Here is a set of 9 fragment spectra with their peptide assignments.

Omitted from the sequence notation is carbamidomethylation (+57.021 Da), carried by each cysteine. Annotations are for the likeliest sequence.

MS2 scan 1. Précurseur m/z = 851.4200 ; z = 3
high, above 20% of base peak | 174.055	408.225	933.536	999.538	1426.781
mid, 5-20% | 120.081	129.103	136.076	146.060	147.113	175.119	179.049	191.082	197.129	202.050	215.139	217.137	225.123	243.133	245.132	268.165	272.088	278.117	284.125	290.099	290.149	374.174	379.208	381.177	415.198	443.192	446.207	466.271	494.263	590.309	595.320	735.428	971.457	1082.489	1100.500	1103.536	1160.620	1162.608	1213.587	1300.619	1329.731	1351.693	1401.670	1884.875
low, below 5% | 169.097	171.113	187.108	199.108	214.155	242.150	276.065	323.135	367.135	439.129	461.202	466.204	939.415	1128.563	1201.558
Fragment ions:
m/z 175.12: y1+ +R
m/z 735.43: y6+
m/z 933.54: y8+ +PT
m/z 1329.73: y12+
m/z 1426.78: y13+ +P
m/z 290.10: b3+ +SSD
m/z 272.09: b3-H2O+
m/z 284.13: internal PGE
m/z 381.18: internal PPGE
m/z 439.13: internal DCY
m/z 494.26: internal PPGEL
m/z 136.08: imm Y
Putative peptide: SSDVDCYVSLPPGELPTPQHVVR
Match probability: 0.90

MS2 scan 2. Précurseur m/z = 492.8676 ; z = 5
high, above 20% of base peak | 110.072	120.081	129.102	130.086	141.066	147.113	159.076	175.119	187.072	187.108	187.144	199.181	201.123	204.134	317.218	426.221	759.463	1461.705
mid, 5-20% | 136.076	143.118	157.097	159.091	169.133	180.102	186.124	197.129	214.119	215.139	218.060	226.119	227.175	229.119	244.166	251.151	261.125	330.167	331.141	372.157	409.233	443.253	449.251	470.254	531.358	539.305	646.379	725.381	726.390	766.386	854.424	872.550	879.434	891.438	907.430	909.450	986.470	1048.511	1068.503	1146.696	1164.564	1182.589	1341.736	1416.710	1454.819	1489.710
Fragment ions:
m/z 147.11: y1+ +K
m/z 204.13: y2+ +G
m/z 317.22: y3+ +L
m/z 646.38: y6+ +DTI
m/z 759.46: y7+ +I
m/z 872.55: y8+ +I
m/z 1341.74: y13+
m/z 1454.82: y14+ +L
m/z 157.10: b2+ +VG
m/z 130.09: y1-NH3+
m/z 186.12: y2-H2O+
m/z 187.11: y2-NH3+
m/z 426.22: b9-H2O++
m/z 129.10: a2+
m/z 330.17: internal IDT
m/z 443.25: internal IIDT
m/z 110.07: imm H
Putative peptide: VGEDGSKPVHLSGSTHIIDTILGK
Match probability: 0.90

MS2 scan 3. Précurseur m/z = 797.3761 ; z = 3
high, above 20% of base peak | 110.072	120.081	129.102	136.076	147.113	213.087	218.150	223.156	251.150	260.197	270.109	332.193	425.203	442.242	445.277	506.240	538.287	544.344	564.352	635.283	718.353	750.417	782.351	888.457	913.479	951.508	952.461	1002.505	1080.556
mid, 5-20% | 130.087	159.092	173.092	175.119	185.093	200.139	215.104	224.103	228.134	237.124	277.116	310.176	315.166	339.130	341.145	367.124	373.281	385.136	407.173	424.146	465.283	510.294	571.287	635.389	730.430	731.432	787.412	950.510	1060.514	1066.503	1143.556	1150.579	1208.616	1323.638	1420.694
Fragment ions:
m/z 175.12: y1+ +R
m/z 506.24: y4+ +PM(+15.99)S
m/z 635.28: y5+ +E
m/z 782.35: y6+ +F
m/z 952.46: y8+ +GI
m/z 1066.50: y9+ +N
m/z 251.15: b2+ +HL
m/z 465.28: b4+ +TL
m/z 564.35: b5+ +V
m/z 635.39: b6+ +A
m/z 750.42: b7+ +D
m/z 913.48: b8+ +Y
m/z 1060.51: b9+ +M(+15.99)
m/z 442.24: y4-CH4SO+
m/z 571.29: y5-CH4SO+
m/z 718.35: y6-CH4SO+
m/z 888.46: y8-CH4SO+
m/z 1002.51: y9-CH4SO+
m/z 1143.56: b10-H2O+
m/z 223.16: a2+
m/z 110.07: imm H
m/z 120.08: imm F
m/z 136.08: imm Y
Putative peptide: HLTLVADYM(+15.99)TYNGIFEPM(+15.99)SR
Match probability: 0.99

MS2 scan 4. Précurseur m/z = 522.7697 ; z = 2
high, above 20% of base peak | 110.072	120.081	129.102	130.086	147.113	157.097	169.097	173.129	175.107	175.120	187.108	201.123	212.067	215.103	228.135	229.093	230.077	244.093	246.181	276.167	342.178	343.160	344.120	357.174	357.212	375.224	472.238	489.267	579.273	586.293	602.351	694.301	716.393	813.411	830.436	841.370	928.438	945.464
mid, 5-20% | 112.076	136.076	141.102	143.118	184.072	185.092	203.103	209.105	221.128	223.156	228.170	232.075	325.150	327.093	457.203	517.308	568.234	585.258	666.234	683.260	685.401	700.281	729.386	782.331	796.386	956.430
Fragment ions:
m/z 147.11: y1+ +K
m/z 246.18: y2+ +V
m/z 375.22: y3+ +E
m/z 489.27: y4+ +N
m/z 602.35: y5+ +L
m/z 716.39: y6+ +N
m/z 830.44: y7+ +N
m/z 945.46: y8+ +D
m/z 215.10: b2+ +VD
m/z 129.10: y1-H2O+
m/z 130.09: y1-NH3+
m/z 228.17: y2-H2O+
m/z 357.21: y3-H2O+
m/z 472.24: y4-NH3+
m/z 813.41: y7-NH3+
m/z 928.44: y8-NH3+
m/z 782.33: b7-NH3+
m/z 187.11: a2+
m/z 228.14: internal NL
m/z 229.09: internal NN
m/z 230.08: internal DN
m/z 244.09: internal NE
m/z 325.15: internal NEV-H2O
m/z 342.18: internal NNL
m/z 343.16: internal NEV
m/z 344.12: internal DNN
m/z 357.17: internal LNE
m/z 457.20: internal DNNL
Putative peptide: VDNNLNEVK
Match probability: 0.99

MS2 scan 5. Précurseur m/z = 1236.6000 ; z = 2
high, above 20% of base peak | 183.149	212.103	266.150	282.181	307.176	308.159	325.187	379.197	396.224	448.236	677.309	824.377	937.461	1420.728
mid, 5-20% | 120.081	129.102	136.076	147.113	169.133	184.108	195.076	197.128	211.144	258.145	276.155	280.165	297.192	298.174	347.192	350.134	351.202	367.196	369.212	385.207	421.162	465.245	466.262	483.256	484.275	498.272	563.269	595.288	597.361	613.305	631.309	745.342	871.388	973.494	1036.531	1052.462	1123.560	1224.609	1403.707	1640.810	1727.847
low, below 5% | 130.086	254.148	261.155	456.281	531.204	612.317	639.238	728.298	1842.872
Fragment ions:
m/z 147.11: y1+ +K
m/z 276.16: y2+ +E
m/z 347.19: y3+ +A
m/z 448.24: y4+ +T
m/z 563.27: y5+ +D
m/z 677.31: y6+ +N
m/z 824.38: y7+ +F
m/z 937.46: y8+ +L
m/z 1036.53: y9+ +V
m/z 1123.56: y10+ +S
m/z 1224.61: y11+ +T
m/z 1420.73: y13+ +PV
m/z 1640.81: y15+ +GY
m/z 1727.85: y16+ +S
m/z 1842.87: y17+ +D
m/z 212.10: b2+ +NP
m/z 325.19: b3+ +I
m/z 396.22: b4+ +A
m/z 483.26: b5+ +S
m/z 1052.46: b10+
m/z 129.10: y1-H2O+
m/z 130.09: y1-NH3+
m/z 258.15: y2-H2O+
m/z 1403.71: y13-NH3+
m/z 195.08: b2-NH3+
m/z 307.18: b3-H2O+
m/z 308.16: b3-NH3+
m/z 379.20: b4-NH3+
m/z 465.25: b5-H2O+
m/z 612.32: b6-H2O+
m/z 871.39: b9-H2O+
m/z 184.11: a2+
m/z 297.19: a3+
m/z 169.13: internal PV-CO
m/z 183.15: internal PI-CO
m/z 197.13: internal PV
m/z 211.14: internal PI
m/z 280.17: internal PVT-H2O
m/z 282.18: internal PIA
m/z 298.17: internal PVT
m/z 350.13: internal SFD
m/z 369.21: internal PIAS
m/z 385.21: internal PVTS
m/z 484.28: internal PVTSV
m/z 597.36: internal PVTSVL
m/z 631.31: internal PIASFD
m/z 120.08: imm F
m/z 136.08: imm Y
Putative peptide: NPIASFDSGYPVTSVLFNDTAEK
Match probability: 0.99

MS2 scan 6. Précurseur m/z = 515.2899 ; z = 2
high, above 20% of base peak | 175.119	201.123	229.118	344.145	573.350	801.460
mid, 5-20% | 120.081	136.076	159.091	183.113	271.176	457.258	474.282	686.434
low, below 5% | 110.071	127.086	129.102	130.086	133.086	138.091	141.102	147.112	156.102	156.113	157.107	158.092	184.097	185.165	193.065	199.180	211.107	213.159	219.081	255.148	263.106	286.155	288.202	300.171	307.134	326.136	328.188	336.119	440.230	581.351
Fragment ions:
m/z 175.12: y1+ +R
m/z 288.20: y2+ +L
m/z 474.28: y3+ +W
m/z 573.35: y4+ +V
m/z 686.43: y5+ +I
m/z 801.46: y6+ +D
m/z 229.12: b2+ +DL
m/z 344.15: b3+ +D
m/z 157.11: y1-H2O+
m/z 158.09: y1-NH3+
m/z 271.18: y2-NH3+
m/z 457.26: y3-NH3+
m/z 211.11: b2-H2O+
m/z 326.14: b3-H2O+
m/z 201.12: a2+
m/z 185.17: internal IV-CO
m/z 213.16: internal IV
m/z 286.16: internal VW
m/z 300.17: internal WL
m/z 328.19: internal DIV
m/z 159.09: imm W
Putative peptide: DLDIVWLR
Match probability: 0.99

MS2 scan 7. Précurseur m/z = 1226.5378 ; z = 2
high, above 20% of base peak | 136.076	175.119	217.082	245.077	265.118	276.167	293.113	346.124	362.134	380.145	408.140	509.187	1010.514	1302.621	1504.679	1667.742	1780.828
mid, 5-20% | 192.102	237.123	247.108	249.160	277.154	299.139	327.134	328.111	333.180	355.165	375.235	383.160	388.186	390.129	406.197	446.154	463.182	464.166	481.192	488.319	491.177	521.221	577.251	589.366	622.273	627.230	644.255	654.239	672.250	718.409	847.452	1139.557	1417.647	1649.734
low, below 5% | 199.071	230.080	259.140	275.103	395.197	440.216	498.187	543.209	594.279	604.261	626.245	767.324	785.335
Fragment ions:
m/z 175.12: y1+ +R
m/z 276.17: y2+ +T
m/z 375.24: y3+ +V
m/z 488.32: y4+ +L
m/z 589.37: y5+ +T
m/z 718.41: y6+ +E
m/z 847.45: y7+ +E
m/z 1010.51: y8+ +Y
m/z 1139.56: y9+ +E
m/z 1302.62: y10+ +Y
m/z 1417.65: y11+ +D
m/z 1504.68: y12+ +S
m/z 1667.74: y13+ +Y
m/z 1780.83: y14+ +I
m/z 265.12: b2+ +YT
m/z 380.15: b3+ +D
m/z 509.19: b4+ +E
m/z 672.25: b5+ +Y
m/z 785.34: b6+ +I
m/z 259.14: y2-NH3+
m/z 1649.73: y13-H2O+
m/z 247.11: b2-H2O+
m/z 362.13: b3-H2O+
m/z 491.18: b4-H2O+
m/z 654.24: b5-H2O+
m/z 767.32: b6-H2O+
m/z 237.12: a2+
m/z 481.19: a4+
m/z 644.26: a5+
m/z 199.07: internal TD-H2O
m/z 217.08: internal TD
m/z 245.08: internal DE
m/z 249.16: internal YI-CO
m/z 275.10: internal EY-H2O
m/z 277.15: internal YI
m/z 293.11: internal EY
m/z 328.11: internal TDE-H2O
m/z 346.12: internal TDE
m/z 388.19: internal EYI-H2O
m/z 390.13: internal DEY-H2O
m/z 406.20: internal EYI
m/z 408.14: internal DEY
m/z 440.22: internal YIY
m/z 521.22: internal DEYI
m/z 136.08: imm Y
Putative peptide: YTDEYIYSDYEYEETLVTR
Match probability: 0.99

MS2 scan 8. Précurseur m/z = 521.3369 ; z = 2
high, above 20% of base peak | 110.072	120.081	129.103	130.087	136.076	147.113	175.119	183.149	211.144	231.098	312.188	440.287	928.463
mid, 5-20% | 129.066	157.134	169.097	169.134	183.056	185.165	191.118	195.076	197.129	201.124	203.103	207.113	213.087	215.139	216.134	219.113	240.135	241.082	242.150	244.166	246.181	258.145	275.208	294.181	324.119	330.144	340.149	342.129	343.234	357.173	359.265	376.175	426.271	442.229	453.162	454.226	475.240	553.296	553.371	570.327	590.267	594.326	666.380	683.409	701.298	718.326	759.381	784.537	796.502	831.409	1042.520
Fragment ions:
m/z 147.11: y1+ +K
m/z 246.18: y2+ +V
m/z 359.27: y3+ +L
m/z 784.54: y7+
m/z 258.15: b2+ +KE
m/z 570.33: b5+ +IQA
m/z 683.41: b6+ +L
m/z 796.50: b7+ +L
m/z 129.10: y1-H2O+
m/z 130.09: y1-NH3+
m/z 240.14: b2-H2O+
m/z 553.30: b5-NH3+
m/z 666.38: b6-NH3+
m/z 343.23: a3+
Putative peptide: KEIQALLVK
Match probability: 0.99

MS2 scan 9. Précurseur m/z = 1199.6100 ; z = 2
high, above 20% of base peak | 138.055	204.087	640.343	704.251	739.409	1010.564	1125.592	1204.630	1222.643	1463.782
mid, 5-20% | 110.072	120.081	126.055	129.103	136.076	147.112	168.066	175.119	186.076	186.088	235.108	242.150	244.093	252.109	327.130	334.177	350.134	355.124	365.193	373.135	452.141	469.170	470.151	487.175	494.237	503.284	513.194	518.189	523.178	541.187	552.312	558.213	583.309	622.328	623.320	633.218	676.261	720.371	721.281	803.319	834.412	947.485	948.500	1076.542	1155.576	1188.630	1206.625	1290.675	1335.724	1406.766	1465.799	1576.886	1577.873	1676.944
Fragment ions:
m/z 147.11: y1+ +K
m/z 1465.80: y14+
m/z 186.09: b2+ +AN
m/z 487.18: b5+ +EGD
m/z 558.21: b6+ +A
m/z 721.28: b7+ +Y
m/z 129.10: y1-H2O+
m/z 1206.63: y11-H2O+
m/z 1155.58: y22-NH3++
m/z 355.12: b4-NH3+
m/z 469.17: b5-H2O+
m/z 470.15: b5-NH3+
m/z 541.19: b6-NH3+
m/z 704.25: b7-NH3+
m/z 803.32: b8-NH3+
m/z 110.07: imm H
m/z 136.08: imm Y
Putative peptide: ANEGDAYVLGALPAGTIVHCIEK
Match probability: 0.85

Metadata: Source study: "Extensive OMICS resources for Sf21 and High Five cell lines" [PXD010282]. The study's record names Spodoptera frugiperda and Trichoplusia ni. Digestion enzyme: trypsin. The software merged each recognised isotope cluster into one peak at charge 1.